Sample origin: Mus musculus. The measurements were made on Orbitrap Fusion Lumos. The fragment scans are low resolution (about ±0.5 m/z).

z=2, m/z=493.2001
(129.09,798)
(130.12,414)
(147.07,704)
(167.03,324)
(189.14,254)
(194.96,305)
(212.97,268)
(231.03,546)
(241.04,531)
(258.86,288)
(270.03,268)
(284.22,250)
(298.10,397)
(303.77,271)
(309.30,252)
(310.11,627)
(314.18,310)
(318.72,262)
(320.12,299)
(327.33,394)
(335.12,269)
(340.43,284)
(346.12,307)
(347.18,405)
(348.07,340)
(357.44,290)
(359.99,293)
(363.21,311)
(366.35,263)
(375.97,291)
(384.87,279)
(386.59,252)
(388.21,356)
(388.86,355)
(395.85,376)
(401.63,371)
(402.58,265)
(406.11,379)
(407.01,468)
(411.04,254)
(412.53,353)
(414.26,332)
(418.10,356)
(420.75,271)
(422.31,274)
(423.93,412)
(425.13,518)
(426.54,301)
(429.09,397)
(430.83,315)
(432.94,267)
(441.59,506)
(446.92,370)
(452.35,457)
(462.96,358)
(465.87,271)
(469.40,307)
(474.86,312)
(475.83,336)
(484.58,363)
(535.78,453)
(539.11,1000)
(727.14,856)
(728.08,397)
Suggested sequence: ETESPQS(ph)K
Chance of being right: 0.98
Lower-ranked matches: none in contention
Mods: phosphorylation on S7; Chemical formula: C36H61N10O20P; Precursor error: +5.6 ppm; Bond coverage: 5 of 7; Stretches of unproven order: E1-T2, P5-Q6
Annotation:
  147.07 y1
  314.18 y2
  539.11 y4
  270.03 y4++
  231.03 b2
  359.99 b3
  212.97 b2-H2O